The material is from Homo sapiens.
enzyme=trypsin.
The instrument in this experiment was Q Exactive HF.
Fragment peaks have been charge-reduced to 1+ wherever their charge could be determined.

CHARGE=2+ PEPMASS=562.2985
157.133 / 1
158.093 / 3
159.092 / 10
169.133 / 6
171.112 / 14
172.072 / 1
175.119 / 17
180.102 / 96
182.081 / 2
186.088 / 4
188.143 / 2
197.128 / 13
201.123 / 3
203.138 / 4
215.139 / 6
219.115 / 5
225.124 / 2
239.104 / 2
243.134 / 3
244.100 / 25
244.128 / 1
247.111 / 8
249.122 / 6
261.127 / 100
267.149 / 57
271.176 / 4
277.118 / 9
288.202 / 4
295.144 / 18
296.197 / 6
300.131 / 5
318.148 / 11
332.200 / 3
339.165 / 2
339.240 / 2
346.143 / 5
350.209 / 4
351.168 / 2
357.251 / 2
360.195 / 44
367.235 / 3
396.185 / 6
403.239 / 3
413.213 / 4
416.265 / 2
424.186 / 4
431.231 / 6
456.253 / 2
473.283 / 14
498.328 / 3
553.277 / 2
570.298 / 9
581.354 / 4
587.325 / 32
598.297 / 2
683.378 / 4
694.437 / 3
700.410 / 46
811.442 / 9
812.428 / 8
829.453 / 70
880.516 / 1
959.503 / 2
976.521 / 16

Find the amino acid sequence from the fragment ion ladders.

The precursor sits at m/z 562.2985 with charge 2+, so the neutral mass is 1122.582 Da.

y ladder, read from the C-terminal end, beginning with water plus a proton (19.018):
y1 175.119: +156.101 = R
y2 288.202: +113.083 = L/I
y3 416.265: +128.063 = Q
y4 473.283: +57.018 = G
y5 587.325: +114.042 = N
y6 700.410: +113.085 = L/I
y7 829.453: +129.043 = E
y8 976.521: +147.068 = F
Last y -> MH+ (whole peptide): 147.07 = F

The b ions, taken from the N-terminus, build up from a proton (1.007):
b2 295.144: +294.137 = a gap consistent with F + F
b3 424.186: +129.042 = E

The matched peptide reads FFELNGQLR and has a calculated mass of 1122.582 Da. These steps cannot tell L from I.

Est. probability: 99%
Fragment ions: [(158.093, "y(1)-NH3"), (172.072, "int NG"), (175.119, "y(1)"), (186.088, "int GQ"), (215.139, "int EL-CO"), (225.124, "int EL-H2O"), (243.134, "int EL"), (249.122, "int FE-CO"), (267.149, "a(2)"), (271.176, "y(2)-NH3"), (277.118, "int FE"), (288.202, "y(2)"), (295.144, "b(2)"), (300.131, "int NGQ"), (413.213, "int LNGQ"), (416.265, "y(3)"), (424.186, "b(3)"), (456.253, "y(4)-NH3"), (473.283, "y(4)"), (570.298, "y(5)-NH3"), (587.325, "y(5)"), (683.378, "y(6)-NH3"), (700.410, "y(6)"), (811.442, "y(7)-H2O"), (812.428, "y(7)-NH3"), (829.453, "y(7)"), (959.503, "y(8)-NH3"), (976.521, "y(8)")]